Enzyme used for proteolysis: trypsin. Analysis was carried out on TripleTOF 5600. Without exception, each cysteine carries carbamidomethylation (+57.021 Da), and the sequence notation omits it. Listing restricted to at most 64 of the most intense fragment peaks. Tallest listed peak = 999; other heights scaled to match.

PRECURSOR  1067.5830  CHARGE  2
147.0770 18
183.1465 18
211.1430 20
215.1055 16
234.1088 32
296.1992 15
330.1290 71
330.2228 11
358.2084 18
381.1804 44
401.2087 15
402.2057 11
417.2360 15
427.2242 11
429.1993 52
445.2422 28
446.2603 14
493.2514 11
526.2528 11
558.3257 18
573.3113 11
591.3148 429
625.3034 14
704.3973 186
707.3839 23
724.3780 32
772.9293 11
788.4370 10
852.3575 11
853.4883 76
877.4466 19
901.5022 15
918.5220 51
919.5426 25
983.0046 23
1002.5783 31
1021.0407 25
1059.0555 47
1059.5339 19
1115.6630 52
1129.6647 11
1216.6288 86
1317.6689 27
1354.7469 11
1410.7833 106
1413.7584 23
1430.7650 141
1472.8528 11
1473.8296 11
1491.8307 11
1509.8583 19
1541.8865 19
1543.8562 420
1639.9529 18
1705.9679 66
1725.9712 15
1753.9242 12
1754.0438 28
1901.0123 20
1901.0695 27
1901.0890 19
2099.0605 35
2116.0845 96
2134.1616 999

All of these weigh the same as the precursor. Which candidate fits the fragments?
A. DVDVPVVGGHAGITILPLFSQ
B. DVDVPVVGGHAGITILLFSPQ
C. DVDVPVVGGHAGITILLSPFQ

Answer: A
Matched b and y ions stand at 20 for A, 17 for B and 17 for C.

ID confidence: secure, 99%
Interpreted peaks:
* 147.08 = y1
* 211.14 = int(LP)
* 215.11 = b2
* 234.11 = y2
* 296.20 = int(VPV)
* 330.13 = b3
* 381.18 = y3
* 429.20 = b4
* 445.24 = int(PLFS)
* 526.25 = b5
* 573.31 = y5-H2O
* 591.31 = y5
* 704.40 = y6
* 724.38 = b7
* 853.49 = y17++
* 901.50 = y8-NH3
* 918.52 = y8
* 1059.06 = precursor-NH3++
* 1216.63 = b13
* 1317.67 = b14
* 1410.78 = y14
* 1430.77 = b15
* 1491.83 = y15-H2O
* 1509.86 = y15
* 1543.86 = b16
* 1705.97 = y17
* 1901.07 = b19
* 2134.16 = precursor